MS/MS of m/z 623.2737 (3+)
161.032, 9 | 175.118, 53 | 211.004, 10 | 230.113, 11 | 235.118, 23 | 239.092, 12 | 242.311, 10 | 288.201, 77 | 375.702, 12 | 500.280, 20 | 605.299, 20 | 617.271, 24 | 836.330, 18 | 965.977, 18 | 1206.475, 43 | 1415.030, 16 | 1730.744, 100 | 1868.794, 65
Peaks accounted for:
- 175.118: y1
- 235.118: b2
- 288.201: y2
- 500.280: y4
- 617.271: precursor-18^3
- 836.330: y6
- 1206.475: y10
- 1730.744: y15
Assignment: HPSKPDPSGEC(cys)NPDLR
Confidence: tentative, 40%
Other possibilities: none found
Observed mass: 1866.799 Da

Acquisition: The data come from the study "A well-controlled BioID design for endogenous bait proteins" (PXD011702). The sample is from Homo sapiens. Digest: trypsin. Instrument for these spectra: Q Exactive. Fragments with a clear isotope pattern were recalculated as singly charged ions.